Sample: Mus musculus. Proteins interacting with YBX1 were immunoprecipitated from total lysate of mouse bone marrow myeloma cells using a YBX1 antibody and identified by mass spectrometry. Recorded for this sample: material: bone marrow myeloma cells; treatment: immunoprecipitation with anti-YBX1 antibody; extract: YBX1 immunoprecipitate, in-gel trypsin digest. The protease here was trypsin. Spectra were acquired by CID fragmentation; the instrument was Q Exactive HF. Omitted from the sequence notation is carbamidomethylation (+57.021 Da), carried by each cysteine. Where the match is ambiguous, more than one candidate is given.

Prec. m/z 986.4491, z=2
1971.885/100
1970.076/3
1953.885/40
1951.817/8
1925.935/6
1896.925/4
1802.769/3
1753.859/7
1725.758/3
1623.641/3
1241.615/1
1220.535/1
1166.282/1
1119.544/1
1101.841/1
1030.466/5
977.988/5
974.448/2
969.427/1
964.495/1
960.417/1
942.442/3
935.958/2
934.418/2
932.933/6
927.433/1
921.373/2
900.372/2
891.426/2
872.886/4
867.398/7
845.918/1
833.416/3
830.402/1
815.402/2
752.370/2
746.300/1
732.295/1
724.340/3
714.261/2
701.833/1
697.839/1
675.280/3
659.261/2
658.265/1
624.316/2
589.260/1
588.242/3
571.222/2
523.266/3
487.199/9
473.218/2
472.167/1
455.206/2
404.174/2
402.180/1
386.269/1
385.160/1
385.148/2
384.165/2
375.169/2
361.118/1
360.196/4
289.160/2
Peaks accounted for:
289.160	y3
360.196	y4
523.266	y5
624.316	y6
752.370	y7
867.398	y8
1030.466	y9
402.180	b3
473.218	b4
588.242	b5
675.280	b6
732.295	b7
942.442	b9
1220.535	b11
384.165	b3-H2O
385.148	b3-NH3
455.206	b4-H2O
571.222	b5-NH3
1971.885	p
Match: (carb)-QVMADSGPIYDQTYAGGR (toss-up)
Precursor neutral mass: 1970.884 Da